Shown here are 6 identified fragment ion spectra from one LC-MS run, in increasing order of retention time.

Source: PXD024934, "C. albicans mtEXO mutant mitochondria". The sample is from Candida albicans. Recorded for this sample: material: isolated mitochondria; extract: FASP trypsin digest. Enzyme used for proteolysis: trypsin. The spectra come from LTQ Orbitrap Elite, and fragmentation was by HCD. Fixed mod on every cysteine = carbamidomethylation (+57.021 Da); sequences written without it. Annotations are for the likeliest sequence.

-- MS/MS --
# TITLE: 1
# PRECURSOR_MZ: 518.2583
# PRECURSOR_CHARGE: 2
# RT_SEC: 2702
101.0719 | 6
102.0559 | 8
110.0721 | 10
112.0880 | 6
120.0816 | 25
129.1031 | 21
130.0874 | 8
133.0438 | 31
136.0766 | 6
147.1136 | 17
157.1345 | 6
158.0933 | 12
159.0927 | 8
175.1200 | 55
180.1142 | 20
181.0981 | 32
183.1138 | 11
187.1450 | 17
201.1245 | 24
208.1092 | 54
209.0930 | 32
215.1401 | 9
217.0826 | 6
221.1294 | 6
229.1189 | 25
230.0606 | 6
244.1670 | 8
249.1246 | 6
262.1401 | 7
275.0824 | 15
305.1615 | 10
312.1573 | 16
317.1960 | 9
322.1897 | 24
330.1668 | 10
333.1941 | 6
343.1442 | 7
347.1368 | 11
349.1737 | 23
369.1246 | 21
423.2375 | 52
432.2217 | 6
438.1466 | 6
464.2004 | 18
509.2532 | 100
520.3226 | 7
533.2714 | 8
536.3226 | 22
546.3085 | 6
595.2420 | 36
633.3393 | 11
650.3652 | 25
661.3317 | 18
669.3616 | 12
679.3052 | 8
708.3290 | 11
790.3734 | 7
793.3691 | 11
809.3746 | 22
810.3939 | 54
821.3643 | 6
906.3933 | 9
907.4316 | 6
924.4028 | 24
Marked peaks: [(175.1200, "y1"), (322.1897, "y2"), (423.2375, "y3"), (536.3226, "y4"), (650.3652, "y5"), (810.3939, "y6"), (158.0933, "y1-17"), (305.1615, "y2-17"), (633.3393, "y5-17"), (793.3691, "y6-17"), (208.1092, "b2-18"), (209.0930, "b2-17"), (369.1246, "b3-17"), (101.0719, "a1"), (509.2532, "precursor-18^2+"), (187.1450, "internal IT-28"), (215.1401, "internal IT"), (221.1294, "internal TF-28"), (249.1246, "internal TF"), (275.0824, "internal CN"), (112.0880, "Imm-R-17"), (120.0816, "Imm-F"), (133.0438, "Imm-C(cam)")]
Proposed sequence: QPCNITFR (confidence 0.99)
Formula: C44H70N14O13S
Share of listed intensity explained: 54%
Backbone bonds with an ion: 6 of 7
Protein: Pyruvate dehydrogenase E1 component subunit beta (PDB1, Q5A5V6)
Organism: Candida albicans
Likely co-fragmented peptide: IDTIMDSDK, charge 2, m/z 519.25; its peaks: y1 147.1136, b2 229.1189, y2 262.1401, b3 330.1668, y3 349.1737, y4 464.2004, y5 595.2420, y6 708.3290, y7 809.3746, y8 924.4028

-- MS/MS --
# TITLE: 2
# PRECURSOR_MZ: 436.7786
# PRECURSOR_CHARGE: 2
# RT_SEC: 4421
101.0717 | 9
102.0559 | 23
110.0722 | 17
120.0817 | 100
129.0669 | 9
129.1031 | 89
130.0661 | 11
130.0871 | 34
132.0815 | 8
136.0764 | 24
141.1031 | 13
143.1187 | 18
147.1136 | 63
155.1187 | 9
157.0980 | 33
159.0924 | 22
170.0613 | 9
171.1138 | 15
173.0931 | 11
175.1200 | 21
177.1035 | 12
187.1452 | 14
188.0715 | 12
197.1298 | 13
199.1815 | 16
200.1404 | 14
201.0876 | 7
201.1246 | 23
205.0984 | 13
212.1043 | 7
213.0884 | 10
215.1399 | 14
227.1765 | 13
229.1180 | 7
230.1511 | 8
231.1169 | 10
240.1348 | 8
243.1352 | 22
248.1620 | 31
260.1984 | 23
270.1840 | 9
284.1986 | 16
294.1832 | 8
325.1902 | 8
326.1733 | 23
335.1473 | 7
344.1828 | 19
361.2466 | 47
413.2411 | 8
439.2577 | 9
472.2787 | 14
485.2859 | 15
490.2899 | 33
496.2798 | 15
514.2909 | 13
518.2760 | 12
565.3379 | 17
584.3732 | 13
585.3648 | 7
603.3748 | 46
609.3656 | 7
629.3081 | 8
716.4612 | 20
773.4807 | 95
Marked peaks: [(147.1136, "y1"), (260.1984, "y2"), (361.2466, "y3"), (490.2899, "y4"), (603.3748, "y5"), (716.4612, "y6"), (773.4807, "y7"), (157.0980, "b2"), (270.1840, "b3"), (130.0871, "y1-17"), (472.2787, "y4-18"), (585.3648, "y5-18"), (129.1031, "a2"), (284.1986, "internal GLL"), (326.1733, "internal LET-18"), (344.1828, "internal LET"), (413.2411, "internal GLLE"), (102.0559, "Imm-E")]
Proposed sequence: VGLLETIK (confidence 0.99)
Formula: C40H73N9O12
Share of listed intensity explained: 47%
Backbone bonds with an ion: 7 of 7
Protein: Glycerol-3-phosphate dehydrogenase [NAD(+)] (GPD1, Q59XU9)
Organism: Candida albicans

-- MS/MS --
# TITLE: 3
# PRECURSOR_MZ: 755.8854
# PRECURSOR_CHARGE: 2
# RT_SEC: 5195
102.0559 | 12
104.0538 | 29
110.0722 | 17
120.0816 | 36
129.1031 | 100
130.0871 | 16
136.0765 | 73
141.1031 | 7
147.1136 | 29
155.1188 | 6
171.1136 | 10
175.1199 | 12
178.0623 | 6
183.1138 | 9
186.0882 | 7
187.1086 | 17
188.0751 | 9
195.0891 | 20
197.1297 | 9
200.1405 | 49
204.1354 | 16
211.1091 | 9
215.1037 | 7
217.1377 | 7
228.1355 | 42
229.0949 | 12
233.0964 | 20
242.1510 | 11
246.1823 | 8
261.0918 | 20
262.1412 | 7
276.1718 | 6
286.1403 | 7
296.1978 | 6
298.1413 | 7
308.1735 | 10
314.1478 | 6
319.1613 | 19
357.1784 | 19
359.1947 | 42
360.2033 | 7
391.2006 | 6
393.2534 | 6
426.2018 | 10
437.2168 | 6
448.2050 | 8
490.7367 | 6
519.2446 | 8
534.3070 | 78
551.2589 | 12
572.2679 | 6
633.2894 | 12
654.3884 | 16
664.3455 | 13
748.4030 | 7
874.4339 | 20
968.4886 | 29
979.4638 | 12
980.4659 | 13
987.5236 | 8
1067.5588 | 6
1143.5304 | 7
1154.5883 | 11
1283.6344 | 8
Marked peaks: [(175.1199, "y1"), (534.3070, "y4"), (748.4030, "y6"), (968.4886, "y8"), (1067.5588, "y9"), (1154.5883, "y10"), (1283.6344, "y11"), (228.1355, "b2"), (357.1784, "b3"), (211.1091, "b2-17"), (426.2018, "b4-18"), (200.1405, "a2"), (102.0559, "Imm-E"), (136.0765, "Imm-Y")]
Proposed sequence: NLESVGYVDPYVR (confidence 0.99)
Formula: C68H103N17O22
Share of listed intensity explained: 34%
Backbone bonds with an ion: 7 of 12
Protein: Uncharacterized protein (TCB3, A0A1D8PCX0)
Organism: Candida albicans

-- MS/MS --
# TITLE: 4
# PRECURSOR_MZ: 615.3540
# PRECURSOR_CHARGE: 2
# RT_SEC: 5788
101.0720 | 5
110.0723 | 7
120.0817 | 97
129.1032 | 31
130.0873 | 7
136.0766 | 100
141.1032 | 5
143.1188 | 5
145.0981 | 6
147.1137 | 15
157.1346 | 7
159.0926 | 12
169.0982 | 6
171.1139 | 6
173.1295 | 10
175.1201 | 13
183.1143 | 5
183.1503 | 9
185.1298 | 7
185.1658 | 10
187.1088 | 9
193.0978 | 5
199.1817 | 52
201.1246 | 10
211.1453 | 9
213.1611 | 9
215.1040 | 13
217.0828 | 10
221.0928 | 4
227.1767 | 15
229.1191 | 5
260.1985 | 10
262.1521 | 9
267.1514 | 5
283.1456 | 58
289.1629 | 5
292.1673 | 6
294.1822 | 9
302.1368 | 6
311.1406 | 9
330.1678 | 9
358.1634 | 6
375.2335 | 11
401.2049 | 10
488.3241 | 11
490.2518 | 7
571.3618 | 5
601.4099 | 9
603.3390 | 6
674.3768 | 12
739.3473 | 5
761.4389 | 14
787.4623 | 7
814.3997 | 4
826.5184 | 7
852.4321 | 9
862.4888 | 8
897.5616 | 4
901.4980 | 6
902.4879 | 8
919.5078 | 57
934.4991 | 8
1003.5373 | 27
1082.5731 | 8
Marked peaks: [(147.1137, "y1"), (260.1985, "y2"), (490.2518, "y4"), (603.3390, "y5"), (674.3768, "y6"), (787.4623, "y7"), (1003.5373, "y9"), (227.1767, "b2"), (129.1032, "y1-18"), (130.0873, "y1-17"), (199.1817, "a2")]
Proposed sequence: IISEIAIDDLK (confidence 0.99)
Formula: C55H96N12O19
Share of listed intensity explained: 22%
Backbone bonds with an ion: 7 of 10
Protein: Pescadillo homolog (NOP7, Q59X38)
Organism: Candida albicans
Likely co-fragmented peptide: FYGTCLLISR, charge 2, m/z 615.33; its peaks: y1 175.1201, y2 262.1521, b2 311.1406, y4 488.3241, y5 601.4099, y6 761.4389, y7 862.4888, y8 919.5078, y9 1082.5731

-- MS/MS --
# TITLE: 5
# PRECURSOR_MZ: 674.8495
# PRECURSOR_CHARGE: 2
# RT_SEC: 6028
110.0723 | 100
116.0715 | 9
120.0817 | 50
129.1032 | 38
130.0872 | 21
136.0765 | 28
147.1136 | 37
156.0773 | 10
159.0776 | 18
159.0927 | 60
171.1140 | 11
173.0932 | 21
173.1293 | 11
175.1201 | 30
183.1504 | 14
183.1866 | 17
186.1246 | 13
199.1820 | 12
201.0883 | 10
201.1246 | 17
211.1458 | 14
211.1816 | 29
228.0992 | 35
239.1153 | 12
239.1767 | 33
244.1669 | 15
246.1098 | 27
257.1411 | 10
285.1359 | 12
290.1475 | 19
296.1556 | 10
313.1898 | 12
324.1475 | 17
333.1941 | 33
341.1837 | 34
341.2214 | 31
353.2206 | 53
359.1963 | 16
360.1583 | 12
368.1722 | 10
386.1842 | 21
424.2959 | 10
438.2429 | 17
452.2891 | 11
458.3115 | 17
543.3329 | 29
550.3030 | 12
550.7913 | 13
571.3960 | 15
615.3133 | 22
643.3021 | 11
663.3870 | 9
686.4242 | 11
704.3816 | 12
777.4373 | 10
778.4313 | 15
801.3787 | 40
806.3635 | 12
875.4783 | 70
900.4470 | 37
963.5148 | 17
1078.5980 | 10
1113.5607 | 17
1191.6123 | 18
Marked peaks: [(147.1136, "y1"), (333.1941, "y2"), (543.3329, "y4"), (777.4373, "y6"), (963.5148, "y7"), (550.7913, "y8^2+"), (386.1842, "b3"), (643.3021, "b5"), (806.3635, "b6"), (129.1032, "y1-18"), (130.0872, "y1-17"), (368.1722, "b3-18"), (110.0723, "Imm-H"), (120.0817, "Imm-F"), (136.0765, "Imm-Y"), (159.0927, "Imm-W")]
Proposed sequence: FTHWAYPLWK (confidence 0.99)
Formula: C70H89N15O13
Share of listed intensity explained: 35%
Backbone bonds with an ion: 7 of 9
Protein: Holocytochrome c-type synthase (CYC3, A0A1D8PN32)
Organism: Candida albicans

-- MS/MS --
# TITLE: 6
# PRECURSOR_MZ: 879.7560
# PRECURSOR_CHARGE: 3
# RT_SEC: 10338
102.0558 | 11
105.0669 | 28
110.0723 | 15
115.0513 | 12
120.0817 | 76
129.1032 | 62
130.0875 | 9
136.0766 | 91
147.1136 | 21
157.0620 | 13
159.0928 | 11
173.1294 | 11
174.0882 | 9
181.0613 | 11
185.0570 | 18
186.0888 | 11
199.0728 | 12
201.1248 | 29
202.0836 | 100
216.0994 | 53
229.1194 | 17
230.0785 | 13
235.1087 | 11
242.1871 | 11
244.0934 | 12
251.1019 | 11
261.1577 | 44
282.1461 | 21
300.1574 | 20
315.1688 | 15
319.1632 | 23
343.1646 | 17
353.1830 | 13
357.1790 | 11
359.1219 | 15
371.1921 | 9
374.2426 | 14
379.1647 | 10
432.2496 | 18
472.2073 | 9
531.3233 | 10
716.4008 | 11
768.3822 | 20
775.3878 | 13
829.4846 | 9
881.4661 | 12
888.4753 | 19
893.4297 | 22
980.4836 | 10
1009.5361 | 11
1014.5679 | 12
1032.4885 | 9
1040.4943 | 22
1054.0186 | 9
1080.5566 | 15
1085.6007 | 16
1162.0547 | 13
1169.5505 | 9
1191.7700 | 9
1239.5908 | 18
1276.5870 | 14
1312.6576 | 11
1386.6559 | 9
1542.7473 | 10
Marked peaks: [(147.1136, "y1"), (319.1632, "y3"), (432.2496, "y4"), (531.3233, "y5"), (775.3878, "y7"), (888.4753, "y8"), (980.4836, "y17^2+"), (1054.0186, "y18^2+"), (1162.0547, "y20^2+"), (202.0836, "b2"), (315.1688, "b3"), (129.1032, "y1-18"), (130.0875, "y1-17"), (185.0570, "b2-17"), (174.0882, "a2"), (102.0558, "Imm-E"), (110.0723, "Imm-H"), (120.0817, "Imm-F"), (159.0928, "Imm-W")]
Proposed sequence: SNLSEFTGDSHFQWIIEDVLGDK (confidence 0.90)
Formula: C118H173N29O40
Share of listed intensity explained: 38%
Backbone bonds with an ion: 10 of 22
Protein: 2-oxoglutarate dehydrogenase, mitochondrial (KGD1, A0A1D8PJ26)
Organism: Candida albicans